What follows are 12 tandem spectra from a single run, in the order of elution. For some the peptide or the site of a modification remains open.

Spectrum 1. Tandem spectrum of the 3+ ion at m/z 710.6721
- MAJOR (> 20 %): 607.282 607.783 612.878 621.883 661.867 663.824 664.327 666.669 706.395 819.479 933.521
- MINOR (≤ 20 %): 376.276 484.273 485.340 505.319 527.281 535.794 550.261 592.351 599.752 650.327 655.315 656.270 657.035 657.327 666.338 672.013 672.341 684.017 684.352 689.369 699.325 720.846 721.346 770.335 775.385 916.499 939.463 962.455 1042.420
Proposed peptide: [TMT6plex]-NAS[Phospho]NNSYHNINSEK[TMT6plex] - fair, 80%; [TMT6plex]-NASNNS[Phospho]YHNINSEK[TMT6plex] - speculative, 20%
The fragments leave the site open.
Taxon: Plasmodium falciparum
Precursor neutral mass: 2128.994 Da
Ions assigned (first sequence):
376.28  y1+ +K[TMT6plex]
505.32  y2+ +E
592.35  y3+ +S
706.40  y4+ +N
819.48  y5+ +I
933.52  y6+ +N
535.79  y7++ +H
656.27  b9++
689.37  y4-NH3+
916.50  y6-NH3+
527.28  y7-NH3++
484.27  b3-H3PO4+
962.46  b7-H3PO4+
1042.42  b7-H2O+
550.26  b8-H3PO4++
607.28  b9-H3PO4++
663.82  b10-H3PO4++
720.85  b11-H3PO4++
607.78  b9-H3PO4++ 13C
664.33  b10-H3PO4++ 13C
721.35  b11-H3PO4++ 13C

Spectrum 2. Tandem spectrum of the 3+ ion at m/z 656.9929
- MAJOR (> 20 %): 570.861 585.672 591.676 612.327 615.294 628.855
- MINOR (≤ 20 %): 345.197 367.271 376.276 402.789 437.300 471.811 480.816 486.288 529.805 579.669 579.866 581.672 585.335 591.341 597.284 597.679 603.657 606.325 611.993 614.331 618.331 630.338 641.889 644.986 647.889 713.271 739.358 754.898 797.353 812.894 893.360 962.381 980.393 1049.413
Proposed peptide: [TMT6plex]-DGGSS[Phospho]PTSS[Phospho]AK[TMT6plex]K[TMT6plex] - good, 85%; [TMT6plex]-DGGS[Phospho]SPTSS[Phospho]AK[TMT6plex]K[TMT6plex] - speculative, 10%
The fragments leave the site open.
Monoisotopic mass: 1967.9575 Da
Taxon: Plasmodium falciparum
Precursor neutral mass: 1967.957 Da
Ions assigned (first sequence):
376.28  y1+ +K[TMT6plex]
367.27  y2++ +K[TMT6plex]
402.79  y3++ +A
486.29  y4++ +S[Phospho]
529.81  y5++ +S
628.86  y7++ +PT
812.89  y11++
345.20  b1+ +[TMT6plex]-D
713.27  b5+
797.35  b11++
437.30  y4-H3PO4++
480.82  y5-H3PO4++
579.87  y7-H3PO4++
615.29  b5-H3PO4+
893.36  b7-H2O+
980.39  b8-H2O+

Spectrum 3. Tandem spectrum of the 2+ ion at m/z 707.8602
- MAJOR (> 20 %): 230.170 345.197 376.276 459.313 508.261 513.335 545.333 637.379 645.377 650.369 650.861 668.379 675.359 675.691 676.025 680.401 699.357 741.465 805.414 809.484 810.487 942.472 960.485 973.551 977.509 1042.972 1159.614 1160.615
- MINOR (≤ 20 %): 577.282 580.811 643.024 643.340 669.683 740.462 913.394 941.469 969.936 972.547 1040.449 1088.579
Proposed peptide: [TMT6plex]-DYS[Phospho]NIHK[TMT6plex] - firm, 99%
Monoisotopic mass: 1413.7059 Da
Taxon: Plasmodium falciparum
Precursor neutral mass: 1413.706 Da
Ions assigned:
376.28  y1+ +K[TMT6plex]
513.34  y2+ +H
740.46  y4+ +NI
345.20  b1+ +[TMT6plex]-D
508.26  b2+ +Y
809.48  y5-H3PO4+
972.55  y6-H3PO4+
577.28  b3-H3PO4+
941.47  b6-H3PO4+
230.17  tag ion

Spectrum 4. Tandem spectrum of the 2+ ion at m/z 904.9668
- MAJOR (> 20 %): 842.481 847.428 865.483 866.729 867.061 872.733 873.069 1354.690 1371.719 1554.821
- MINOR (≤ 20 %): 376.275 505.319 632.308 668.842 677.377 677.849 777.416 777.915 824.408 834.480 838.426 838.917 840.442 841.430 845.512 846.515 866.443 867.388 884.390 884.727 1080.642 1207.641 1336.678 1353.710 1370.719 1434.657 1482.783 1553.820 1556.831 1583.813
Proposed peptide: [TMT6plex]-EK[TMT6plex]ES[Phospho]YEEK[TMT6plex] - good, 90%
Monoisotopic mass: 1807.9213 Da
Taxon: Plasmodium falciparum
Precursor neutral mass: 1807.919 Da
Ions assigned:
376.28  y1+ +K[TMT6plex]
505.32  y2+ +E
845.51  b3+ +[TMT6plex]-EK[TMT6plex]E
866.44  y5-H3PO4+

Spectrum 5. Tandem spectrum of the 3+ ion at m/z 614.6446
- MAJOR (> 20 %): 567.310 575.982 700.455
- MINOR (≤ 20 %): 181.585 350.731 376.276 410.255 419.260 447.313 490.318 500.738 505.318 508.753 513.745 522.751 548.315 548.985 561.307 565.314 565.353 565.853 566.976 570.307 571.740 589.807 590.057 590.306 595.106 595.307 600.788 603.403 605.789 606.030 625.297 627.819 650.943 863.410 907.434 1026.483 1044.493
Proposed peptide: [TMT6plex]-TNTS[Phospho]YEHPLNK[TMT6plex] - tentative, 55%; [TMT6plex]-T[Phospho]NTSYEHPLNK[TMT6plex] - speculative, 25%; [TMT6plex]-TNT[Phospho]SYEHPLNK[TMT6plex] - speculative, 20%
The fragments leave the site open.
Taxon: Plasmodium falciparum
Precursor neutral mass: 1840.912 Da
Ions assigned (first sequence):
376.28  y1+ +K[TMT6plex]
490.32  y2+ +N
603.40  y3+ +L
700.46  y4+ +P
350.73  y4++
419.26  y5++ +H
565.31  y7++ +YE
571.74  b7++
907.43  b6-H3PO4+
1044.49  b7-H3PO4+
522.75  b7-H3PO4++
627.82  b9-H3PO4++

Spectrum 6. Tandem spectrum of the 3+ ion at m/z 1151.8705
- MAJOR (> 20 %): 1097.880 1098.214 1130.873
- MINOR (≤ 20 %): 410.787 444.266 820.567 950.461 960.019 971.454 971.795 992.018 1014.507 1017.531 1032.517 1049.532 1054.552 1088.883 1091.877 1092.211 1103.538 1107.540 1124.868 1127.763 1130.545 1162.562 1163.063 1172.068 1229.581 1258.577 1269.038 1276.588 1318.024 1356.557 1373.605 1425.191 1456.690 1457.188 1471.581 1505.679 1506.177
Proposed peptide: [TMT6plex]-VDTRES[Phospho]DEDDLM[Oxidation]ENEQWTDSK[TMT6plex]K[TMT6plex] - tentative, 45%; [TMT6plex]-VDT[Phospho]RESDEDDLM[Oxidation]ENEQWTDSK[TMT6plex]K[TMT6plex] - speculative, 10%
The fragments leave the site open.
Precursor neutral mass: 3452.590 Da
Ions assigned (first sequence):
820.57  y3+ +SK[TMT6plex]K[TMT6plex]
410.79  y3++
992.02  y12++
1049.53  y13++ +D
1505.68  y20++
444.27  b2+ +[TMT6plex]-VD
1356.56  b9+
1471.58  b10+ +D
960.02  y12-CH4SO++
1017.53  y13-CH4SO++
1162.56  y15-H2O++
1163.06  y15-NH3++
1456.69  y20-H3PO4++
1014.51  b7-H3PO4+
1258.58  b9-H3PO4+
1373.61  b10-H3PO4+
1130.55  precursor-CH4SO+++
1130.87  precursor-CH4SO+++ 13C
1457.19  y20-H3PO4++ 13C
1506.18  y20++ 13C

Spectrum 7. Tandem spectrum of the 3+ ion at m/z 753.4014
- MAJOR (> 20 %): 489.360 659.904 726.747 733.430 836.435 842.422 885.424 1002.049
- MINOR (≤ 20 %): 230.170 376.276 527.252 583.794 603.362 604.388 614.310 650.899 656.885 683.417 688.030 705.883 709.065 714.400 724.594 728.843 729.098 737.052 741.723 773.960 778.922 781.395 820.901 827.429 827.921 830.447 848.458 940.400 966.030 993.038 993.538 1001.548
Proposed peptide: [TMT6plex]-SNNS[Phospho]IDLK[TMT6plex]DEDIK[TMT6plex] - tentative, 50%; [TMT6plex]-S[Phospho]NNSIDLK[TMT6plex]DEDIK[TMT6plex] - tentative, 45%
The fragments leave the site open.
Taxon: Plasmodium falciparum
Precursor neutral mass: 2257.182 Da
Ions assigned (first sequence):
376.28  y1+ +K[TMT6plex]
489.36  y2+ +I
604.39  y3+ +D
733.43  y4+ +E
848.46  y5+ +D
603.36  y6++ +K[TMT6plex]
659.90  y7++ +L
773.96  y9++ +ID
940.40  b6+
885.42  b11++
830.45  y5-H2O+
650.90  y7-H2O++
614.31  b4-H3PO4+
842.42  b6-H3PO4+
656.89  b8-H3PO4++
714.40  b9-H3PO4++
778.92  b10-H3PO4++
836.44  b11-H3PO4++
230.17  tag ion

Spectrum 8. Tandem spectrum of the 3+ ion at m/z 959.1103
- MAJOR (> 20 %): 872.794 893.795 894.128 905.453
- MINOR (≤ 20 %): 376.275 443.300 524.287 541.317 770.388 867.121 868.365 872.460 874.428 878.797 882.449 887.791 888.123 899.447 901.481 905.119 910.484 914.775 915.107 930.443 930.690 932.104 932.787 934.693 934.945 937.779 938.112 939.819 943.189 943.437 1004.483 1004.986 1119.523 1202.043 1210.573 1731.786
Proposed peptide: [TMT6plex]-EIS[Phospho]NDNFLNNENDS[Phospho]M[Oxidation]K[TMT6plex]K[TMT6plex] - good, 90%
Monoisotopic mass: 2874.3117 Da
Taxon: Plasmodium falciparum
Precursor neutral mass: 2874.309 Da
Ions assigned:
376.28  y1+ +K[TMT6plex]
524.29  y4++ +S[Phospho]M[Oxidation]K[TMT6plex]
1004.48  y12++
868.37  b5+
541.32  b3-H3PO4+
770.39  b5-H3PO4+
937.78  precursor-CH4SO+++
1004.99  y12++ 13C

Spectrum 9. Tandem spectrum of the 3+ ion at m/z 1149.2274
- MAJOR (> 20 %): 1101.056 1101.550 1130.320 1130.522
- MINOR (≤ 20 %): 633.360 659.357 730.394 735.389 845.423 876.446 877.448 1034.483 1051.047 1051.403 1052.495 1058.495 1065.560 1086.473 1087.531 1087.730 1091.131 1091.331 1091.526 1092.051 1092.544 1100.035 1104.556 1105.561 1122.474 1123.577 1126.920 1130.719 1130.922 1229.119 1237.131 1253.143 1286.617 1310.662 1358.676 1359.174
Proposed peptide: [TMT6plex]-QVSADDK[TMT6plex]DVSNSS[Phospho]ELLDLDNEPC[Carbamidomethyl]K[TMT6plex] - speculative, 30%; [TMT6plex]-QVSADDK[TMT6plex]DVSNS[Phospho]SELLDLDNEPC[Carbamidomethyl]K[TMT6plex] - speculative, 30%; [TMT6plex]-QVSADDK[TMT6plex]DVS[Phospho]NSSELLDLDNEPC[Carbamidomethyl]K[TMT6plex] - speculative, 25%
The fragments leave the site open.
Taxon: Plasmodium falciparum
Precursor neutral mass: 3444.660 Da
Ions assigned (first sequence):
633.36  y3+ +PC[Carbamidomethyl]K[TMT6plex]
876.45  y5+ +NE
1104.56  y7+ +LD
730.39  b5+
845.42  b6+ +D
659.36  b8++ +K[TMT6plex]D
1087.53  y7-NH3+
877.45  y5+ 13C

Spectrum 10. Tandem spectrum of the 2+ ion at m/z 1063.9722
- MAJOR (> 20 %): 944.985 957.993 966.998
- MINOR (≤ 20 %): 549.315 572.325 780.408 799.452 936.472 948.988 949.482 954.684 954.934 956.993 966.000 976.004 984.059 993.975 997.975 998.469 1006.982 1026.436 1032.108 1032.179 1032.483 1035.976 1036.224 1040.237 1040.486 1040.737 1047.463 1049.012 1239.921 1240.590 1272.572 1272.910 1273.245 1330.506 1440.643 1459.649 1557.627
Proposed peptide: [TMT6plex]-NLDNIS[Phospho]NTS[Phospho]TENFLR - tentative, 50%; [TMT6plex]-NLDNIS[Phospho]NTST[Phospho]ENFLR - speculative, 20%; [TMT6plex]-NLDNIS[Phospho]NT[Phospho]STENFLR - speculative, 15%
The fragments leave the site open.
Taxon: Plasmodium falciparum
Precursor neutral mass: 2125.930 Da
Ions assigned (first sequence):
549.32  y4+
1047.46  y8+
572.33  b3+ +[TMT6plex]-NLD
799.45  b5+ +NI
949.48  y8-H3PO4+
1330.51  b9-H2O+

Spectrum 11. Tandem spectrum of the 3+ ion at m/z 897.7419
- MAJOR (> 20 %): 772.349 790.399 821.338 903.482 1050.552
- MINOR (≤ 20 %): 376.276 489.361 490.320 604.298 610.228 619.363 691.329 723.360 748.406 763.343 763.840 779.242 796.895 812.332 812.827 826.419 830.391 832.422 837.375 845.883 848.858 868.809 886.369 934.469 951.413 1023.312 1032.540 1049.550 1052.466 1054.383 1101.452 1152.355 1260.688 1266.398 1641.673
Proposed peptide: [TMT6plex]-VC[Carbamidomethyl]DSVLFPIS[Phospho]S[Phospho]YADEENK[TMT6plex] - fair, 80%; [TMT6plex]-VC[Carbamidomethyl]DSVLFPISS[Phospho]Y[Phospho]ADEENK[TMT6plex] - speculative, 10%; [TMT6plex]-VC[Carbamidomethyl]DSVLFPIS[Phospho]SY[Phospho]ADEENK[TMT6plex] - speculative, 10%
The fragments leave the site open.
Taxon: Plasmodium falciparum
Precursor neutral mass: 2690.204 Da
Ions assigned (first sequence):
376.28  y1+ +K[TMT6plex]
490.32  y2+ +N
619.36  y3+ +E
748.41  y4+ +E
934.47  y6+ +AD
1641.67  y11+
821.34  y11++
951.41  y13++ +LF
604.30  b3+ +[TMT6plex]-VC[Carbamidomethyl]D
691.33  b4+ +S
790.40  b5+ +V
903.48  b6+ +L
1050.55  b7+ +F
1260.69  b9+ +PI
772.35  y11-H3PO4++
812.33  y11-H2O++
812.83  y11-NH3++
845.88  y12-H3PO4++
1032.54  b7-H2O+
779.24  int. PIS[Phospho]S[Phospho]YA

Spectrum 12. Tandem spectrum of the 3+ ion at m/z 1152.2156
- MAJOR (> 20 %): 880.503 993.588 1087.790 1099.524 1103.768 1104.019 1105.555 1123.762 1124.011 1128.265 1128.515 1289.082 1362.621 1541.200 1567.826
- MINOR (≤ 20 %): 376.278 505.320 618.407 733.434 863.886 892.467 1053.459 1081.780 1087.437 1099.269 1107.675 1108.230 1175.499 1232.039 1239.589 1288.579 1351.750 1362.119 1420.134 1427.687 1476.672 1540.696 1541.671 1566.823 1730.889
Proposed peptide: [TMT6plex]-DGVYLDHETS[Phospho]DALYTDEDLLFDLEK[TMT6plex] - tentative, 60%; [TMT6plex]-DGVYLDHET[Phospho]SDALYTDEDLLFDLEK[TMT6plex] - speculative, 20%; [TMT6plex]-DGVYLDHETSDALY[Phospho]TDEDLLFDLEK[TMT6plex] - speculative, 5%
The fragments leave the site open.
Taxon: Plasmodium falciparum
Precursor neutral mass: 3453.625 Da
Ions assigned (first sequence):
376.28  y1+ +K[TMT6plex]
505.32  y2+ +E
618.41  y3+ +L
733.43  y4+ +D
880.50  y5+ +F
993.59  y6+ +L
1566.82  y11+
892.47  b6+
1567.83  y11+ 13C

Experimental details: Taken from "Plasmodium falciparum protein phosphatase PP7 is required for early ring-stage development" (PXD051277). Sampled organism(s): Plasmodium falciparum 3D7. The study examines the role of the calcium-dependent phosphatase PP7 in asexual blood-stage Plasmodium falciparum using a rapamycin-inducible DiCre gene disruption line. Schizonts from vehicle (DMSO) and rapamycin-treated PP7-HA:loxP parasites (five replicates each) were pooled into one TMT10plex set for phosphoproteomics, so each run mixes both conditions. Sample conditions: strain: 3D7 DiCre PP7-HA:loxP; material: schizonts (saponin-lysed parasite pellet); medium: RPMI 1640 with Albumax II in human erythrocytes; extract: SMOAC phosphopeptide enrichment, basic reversed-phase fractionation; tmt channels: vehicle (DMSO) vs rapamycin-induced PP7 disruption, 5 each; fraction: fraction 4. Digestion of the proteins employed trypsin. Recorded with CID fragmentation (instrument: Orbitrap Eclipse).